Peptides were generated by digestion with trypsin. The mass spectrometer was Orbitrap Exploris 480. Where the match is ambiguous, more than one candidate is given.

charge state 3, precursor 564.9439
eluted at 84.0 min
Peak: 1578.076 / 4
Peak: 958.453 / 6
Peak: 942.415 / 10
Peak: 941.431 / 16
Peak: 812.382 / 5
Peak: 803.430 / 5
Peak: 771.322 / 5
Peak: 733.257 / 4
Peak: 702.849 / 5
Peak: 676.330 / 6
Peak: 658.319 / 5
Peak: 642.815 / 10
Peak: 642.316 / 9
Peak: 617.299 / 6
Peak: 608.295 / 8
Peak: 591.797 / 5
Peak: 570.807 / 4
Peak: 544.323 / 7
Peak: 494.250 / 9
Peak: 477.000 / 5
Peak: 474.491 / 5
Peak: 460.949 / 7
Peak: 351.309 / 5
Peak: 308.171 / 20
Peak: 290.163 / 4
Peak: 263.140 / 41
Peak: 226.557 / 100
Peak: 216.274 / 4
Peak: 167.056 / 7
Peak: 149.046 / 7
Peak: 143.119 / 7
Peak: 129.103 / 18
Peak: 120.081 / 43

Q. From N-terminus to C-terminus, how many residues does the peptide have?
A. Residues: 14.

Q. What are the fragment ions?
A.
m/z 263.140: y2 +PF
m/z 308.171: b3 +AVH
m/z 494.250: b4 +W
m/z 608.295: b5 +N
m/z 812.382: b7 +FG
m/z 941.431: b8 +E
m/z 642.316: b11^2+ +KVD
m/z 290.163: b3-H2O
m/z 143.119: a2
m/z 120.081: imm(F)
m/z 642.815: b11^2+ isotope

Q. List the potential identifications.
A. AVHWNFGEKVDFPF
Reliability: 0.99

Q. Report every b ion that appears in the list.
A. b3, b4, b5, b7, b8 and b11.

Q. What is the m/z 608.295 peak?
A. m/z 608.295 = b5; the first 5 residues (AVHWN), charge 1+.